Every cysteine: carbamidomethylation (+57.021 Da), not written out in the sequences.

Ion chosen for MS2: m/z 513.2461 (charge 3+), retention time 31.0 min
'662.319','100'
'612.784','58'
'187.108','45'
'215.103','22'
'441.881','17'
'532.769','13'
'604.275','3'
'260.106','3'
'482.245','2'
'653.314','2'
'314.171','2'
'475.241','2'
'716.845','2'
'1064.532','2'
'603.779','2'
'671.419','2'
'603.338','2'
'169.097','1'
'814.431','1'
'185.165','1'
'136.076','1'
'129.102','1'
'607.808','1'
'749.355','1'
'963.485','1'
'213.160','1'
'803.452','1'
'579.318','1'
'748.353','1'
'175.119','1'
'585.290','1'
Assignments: 175.119 [y1 +R], 475.241 [y3 +NW], 603.338 [y4 +K], 803.452 [y6 +SL], 963.485 [y7 +C], 482.245 [y7++], 1064.532 [y8 +T], 532.769 [y8++], 612.784 [y9++ +C], 662.319 [y10++ +V], 441.881 [y10+++], 215.103 [b2 +DV], 314.171 [b3 +V], 603.779 [y9-H2O++], 604.275 [y9-NH3++], 653.314 [y10-H2O++], 187.108 [a2], 260.106 [int VC]
Best candidate: DVVCTCSLKNWR [0.99]
Explained intensity: 94%
Bond coverage: 8 of 11

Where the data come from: Experimental condition: run type: standard. The technique used to fragment the peptides was HCD. Origin: chemical peptide synthesis.